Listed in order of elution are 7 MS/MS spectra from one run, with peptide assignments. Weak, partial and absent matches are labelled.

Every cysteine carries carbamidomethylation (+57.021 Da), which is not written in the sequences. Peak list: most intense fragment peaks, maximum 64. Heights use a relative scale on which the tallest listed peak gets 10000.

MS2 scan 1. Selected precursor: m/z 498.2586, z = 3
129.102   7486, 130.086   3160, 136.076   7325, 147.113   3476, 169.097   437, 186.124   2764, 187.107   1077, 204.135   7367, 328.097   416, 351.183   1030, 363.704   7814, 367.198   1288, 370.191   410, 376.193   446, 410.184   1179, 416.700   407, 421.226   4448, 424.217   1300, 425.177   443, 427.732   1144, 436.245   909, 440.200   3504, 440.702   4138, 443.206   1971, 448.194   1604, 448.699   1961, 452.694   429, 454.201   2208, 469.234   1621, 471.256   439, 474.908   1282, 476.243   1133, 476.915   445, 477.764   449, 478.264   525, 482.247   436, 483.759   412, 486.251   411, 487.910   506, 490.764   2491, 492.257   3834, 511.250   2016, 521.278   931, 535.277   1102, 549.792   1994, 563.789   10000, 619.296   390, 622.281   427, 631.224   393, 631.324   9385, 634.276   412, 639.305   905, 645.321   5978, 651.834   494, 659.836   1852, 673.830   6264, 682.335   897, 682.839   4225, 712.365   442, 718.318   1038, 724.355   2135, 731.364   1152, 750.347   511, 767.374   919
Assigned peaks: y1-H2O (129.10), y1-NH3 (130.09), immonium Y (136.08), y1 (147.11), y2-H2O (186.12), y2-NH3 (187.11), y2 (204.14), b7^2 (363.70), y3 (367.20), y4 (424.22), b8^2 (427.73), precursor-H2O^3 (492.26), y5 (511.25), b10^2 (535.28), b11^2 (563.79), y12^2 (619.30), y6-NH3 (622.28), y6 (639.31), b12^2 (645.32), b13^2 (673.83), y7-NH3 (750.35), y7 (767.37)
Best hit: AR(+28.03)GR(+28.03)GGDQQSGYGK
Confidence: 0.80

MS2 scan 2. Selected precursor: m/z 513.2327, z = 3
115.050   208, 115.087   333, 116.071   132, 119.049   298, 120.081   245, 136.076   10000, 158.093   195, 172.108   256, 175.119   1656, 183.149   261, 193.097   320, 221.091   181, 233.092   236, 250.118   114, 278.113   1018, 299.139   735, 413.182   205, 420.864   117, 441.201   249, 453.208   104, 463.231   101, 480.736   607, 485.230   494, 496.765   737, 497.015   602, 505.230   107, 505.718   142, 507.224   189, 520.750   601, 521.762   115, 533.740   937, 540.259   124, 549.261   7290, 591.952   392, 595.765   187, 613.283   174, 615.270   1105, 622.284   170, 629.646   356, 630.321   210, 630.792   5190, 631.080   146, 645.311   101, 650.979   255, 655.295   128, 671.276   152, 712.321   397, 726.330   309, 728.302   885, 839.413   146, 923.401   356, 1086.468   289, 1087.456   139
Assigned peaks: b2 (115.05), immonium Y (136.08), y1-NH3 (158.09), y1 (175.12), int GY-CO (193.10), int GY (221.09), a3 (250.12), b3 (278.11), y11^3 (420.86), y3 (453.21), y8^2 (485.23), precursor-H2O^3 (507.22), y9^2 (520.75), y10-H2O^2 (540.26), y10^2 (549.26), y11-NH3^2 (622.28), y11^2 (630.79), y5 (671.28), y12^2 (712.32), y6 (728.30)
Best hit: GGYYGAGR(+28.03)GSMYDR
Confidence: 0.90
Cleavages seen: 9 of 13
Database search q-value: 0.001
Protein: Heterogeneous nuclear ribonucleoprotein H3 (HNRNPH3, P31942)

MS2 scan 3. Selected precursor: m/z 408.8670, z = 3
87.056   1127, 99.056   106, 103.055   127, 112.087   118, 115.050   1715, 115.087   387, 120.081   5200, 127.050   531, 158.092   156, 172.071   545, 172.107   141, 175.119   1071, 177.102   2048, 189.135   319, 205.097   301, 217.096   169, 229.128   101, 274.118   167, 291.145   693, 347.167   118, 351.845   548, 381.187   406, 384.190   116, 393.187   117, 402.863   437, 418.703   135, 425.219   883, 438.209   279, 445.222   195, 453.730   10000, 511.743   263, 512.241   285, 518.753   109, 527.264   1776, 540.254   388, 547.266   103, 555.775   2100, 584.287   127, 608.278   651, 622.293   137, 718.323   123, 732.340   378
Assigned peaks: a2 (87.06), immonium R-NH3 (112.09), b2 (115.05), immonium F (120.08), y1-NH3 (158.09), b3 (172.07), y1 (175.12), int GF-CO (177.10), int GF (205.10), y3 (347.17), y10^3 (351.85), precursor-H2O^3 (402.86), y8^2 (425.22), y9^2 (453.73), y10-NH3^2 (518.75), y10^2 (527.26), y11-NH3^2 (547.27), y11^2 (555.78), y12^2 (584.29), y6 (608.28)
Best hit: GGGFGGR(+28.03)GGFGDR
Confidence: 0.85
Cleavages seen: 8 of 12
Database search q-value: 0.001
Protein: rRNA 2'-O-methyltransferase fibrillarin (FBL, P22087)

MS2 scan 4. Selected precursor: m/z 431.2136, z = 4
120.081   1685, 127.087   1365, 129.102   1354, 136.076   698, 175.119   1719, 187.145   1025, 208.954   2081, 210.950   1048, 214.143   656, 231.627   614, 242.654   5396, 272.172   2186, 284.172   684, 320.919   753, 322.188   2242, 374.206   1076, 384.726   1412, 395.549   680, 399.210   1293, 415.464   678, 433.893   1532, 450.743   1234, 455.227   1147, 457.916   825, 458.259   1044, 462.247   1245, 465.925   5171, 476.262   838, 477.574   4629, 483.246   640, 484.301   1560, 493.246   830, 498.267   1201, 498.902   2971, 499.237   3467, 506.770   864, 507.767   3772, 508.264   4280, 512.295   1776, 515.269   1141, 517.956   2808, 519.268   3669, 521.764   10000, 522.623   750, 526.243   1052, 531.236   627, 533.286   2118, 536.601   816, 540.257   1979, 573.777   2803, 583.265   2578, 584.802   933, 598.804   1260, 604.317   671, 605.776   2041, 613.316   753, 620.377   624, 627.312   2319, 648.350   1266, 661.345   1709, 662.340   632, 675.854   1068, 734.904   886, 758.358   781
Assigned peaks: immonium F (120.08), y1 (175.12), y2 (322.19), b5 (399.21), y4-CH4SO (462.25), a6 (484.30), b6 (512.30), y5-CH4SO (519.27), b11^2 (521.76), y4 (526.24), y15^3 (536.60), y10^2 (540.26), y11-CH4SO^2 (573.78), y5 (583.27), b13^2 (598.80), y11^2 (605.78), b14^2 (627.31), b8 (758.36)
Best hit: GGR(+14.02)GGLMDR(+14.02)GGPGGM(+15.99)FR
Confidence: 0.80

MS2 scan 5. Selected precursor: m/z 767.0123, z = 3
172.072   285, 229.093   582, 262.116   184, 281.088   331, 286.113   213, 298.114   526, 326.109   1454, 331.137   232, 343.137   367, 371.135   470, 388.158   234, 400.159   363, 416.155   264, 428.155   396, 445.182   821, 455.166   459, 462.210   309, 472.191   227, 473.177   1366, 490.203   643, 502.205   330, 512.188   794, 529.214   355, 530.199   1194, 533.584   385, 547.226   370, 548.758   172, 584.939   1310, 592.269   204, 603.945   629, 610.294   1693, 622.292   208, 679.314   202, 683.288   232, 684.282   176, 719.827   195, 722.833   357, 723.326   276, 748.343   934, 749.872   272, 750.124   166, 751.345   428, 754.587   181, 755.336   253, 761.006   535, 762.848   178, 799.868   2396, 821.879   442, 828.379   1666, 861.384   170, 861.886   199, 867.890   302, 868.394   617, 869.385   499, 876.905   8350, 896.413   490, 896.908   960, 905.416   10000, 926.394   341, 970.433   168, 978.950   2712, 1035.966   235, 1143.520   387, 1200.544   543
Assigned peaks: b3 (172.07), b4 (229.09), int NF (262.12), int GGGN (286.11), b5-NH3 (326.11), b5 (343.14), a6 (462.21), b6-H2O (472.19), b6-NH3 (473.18), b6 (490.20), b7-H2O (529.21), b7-NH3 (530.20), b7 (547.23), y11^2 (548.76), y6 (610.29), y12^2 (622.29), y13^2 (679.31), b9-H2O (683.29), y14^2 (722.83), y15^2 (751.35), precursor-H2O^3 (761.01), y16^2 (799.87), y17^2 (828.38), y18-H2O^2 (867.89), y18-NH3^2 (868.39), y18^2 (876.91), y19-H2O^2 (896.41), y19-NH3^2 (896.91), y19^2 (905.42), y10 (926.39), y20-NH3^2 (970.43), y20^2 (978.95), y21^2 (1035.97)
Best hit: GGGGNFGPGPGSNFR(+14.02)GGSDGYGSGR(+14.02)
Confidence: 0.90
Cleavages seen: 14 of 24
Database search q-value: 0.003
Protein: Heterogeneous nuclear ribonucleoproteins A2/B1 (HNRNPA2B1, P22626)

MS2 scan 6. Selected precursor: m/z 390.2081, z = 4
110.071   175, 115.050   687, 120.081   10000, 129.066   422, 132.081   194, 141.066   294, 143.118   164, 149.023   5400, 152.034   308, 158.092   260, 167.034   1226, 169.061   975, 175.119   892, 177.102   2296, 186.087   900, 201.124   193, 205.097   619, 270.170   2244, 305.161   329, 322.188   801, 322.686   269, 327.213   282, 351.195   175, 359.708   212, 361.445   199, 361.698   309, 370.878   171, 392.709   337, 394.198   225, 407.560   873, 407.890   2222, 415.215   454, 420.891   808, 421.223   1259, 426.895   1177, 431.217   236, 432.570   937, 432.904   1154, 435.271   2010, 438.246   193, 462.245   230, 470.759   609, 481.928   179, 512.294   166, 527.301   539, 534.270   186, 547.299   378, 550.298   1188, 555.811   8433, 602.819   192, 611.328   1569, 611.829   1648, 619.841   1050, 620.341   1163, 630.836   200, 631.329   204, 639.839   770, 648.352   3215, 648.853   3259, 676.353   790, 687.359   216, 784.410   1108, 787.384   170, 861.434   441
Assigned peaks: immonium H (110.07), b2 (115.05), immonium F (120.08), y1-NH3 (158.09), y1 (175.12), int GF-CO (177.10), int GQ (186.09), int GF (205.10), y2-NH3 (305.16), y2 (322.19), int GIR (327.21), y12^4 (361.45), y12^4+i (361.70), y9^3 (370.88), y6^2 (392.71), y11^3 (432.57), y11^3+i (432.90), y3 (435.27), y7-NH3^2 (462.25), y7^2 (470.76), y8^2 (527.30), y9-NH3^2 (547.30), y4 (550.30), y9^2 (555.81), y10-NH3^2 (611.33), y10-NH3^2+i (611.83), y10^2 (619.84), y10^2+i (620.34), y11-NH3^2 (639.84), y11^2 (648.35), y11^2+i (648.85), y5 (687.36), y6 (784.41)
Best hit: GGFGQGIRPHDIFR selected as M+1
Confidence: 0.99
Cleavages seen: 12 of 13
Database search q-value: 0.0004
Protein: Protein virilizer homolog (VIRMA, Q69YN4)

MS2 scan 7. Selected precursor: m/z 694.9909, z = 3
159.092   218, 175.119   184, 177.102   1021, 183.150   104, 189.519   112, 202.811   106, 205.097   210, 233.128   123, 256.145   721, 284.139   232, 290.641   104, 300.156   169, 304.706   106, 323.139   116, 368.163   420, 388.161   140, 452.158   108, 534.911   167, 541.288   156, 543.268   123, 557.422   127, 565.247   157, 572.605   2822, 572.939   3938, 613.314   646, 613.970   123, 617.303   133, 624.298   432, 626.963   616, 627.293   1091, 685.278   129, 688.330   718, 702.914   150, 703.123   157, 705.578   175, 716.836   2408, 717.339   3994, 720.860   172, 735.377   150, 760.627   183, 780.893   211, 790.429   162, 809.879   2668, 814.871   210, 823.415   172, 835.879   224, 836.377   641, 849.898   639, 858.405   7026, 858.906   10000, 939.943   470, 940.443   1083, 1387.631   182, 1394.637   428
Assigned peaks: immonium W (159.09), y1 (175.12), a2 (177.10), b2 (205.10), b3 (368.16), y14^3 (572.61), y14^3+i (572.94), y10^2 (624.30), y15^3 (626.96), y15^3+i (627.29), y11^2 (688.33), y12^2 (716.84), y12^2+i (717.34), y13^2 (809.88), b7 (836.38), y14-NH3^2 (849.90), y14^2 (858.41), y14^2+i (858.91), y15^2 (939.94), b12-NH3 (1394.64)
Best hit: GFYPWGQYNR(+28.03)GGYGNYR
Confidence: 0.35

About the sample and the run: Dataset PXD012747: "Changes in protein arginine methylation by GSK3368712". Derived from Homo sapiens. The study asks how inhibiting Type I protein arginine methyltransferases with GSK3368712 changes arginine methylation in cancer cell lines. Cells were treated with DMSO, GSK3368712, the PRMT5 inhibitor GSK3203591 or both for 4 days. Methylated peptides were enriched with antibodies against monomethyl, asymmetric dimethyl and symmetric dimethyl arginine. Cleavage enzyme: trypsin. Fragmentation = HCD.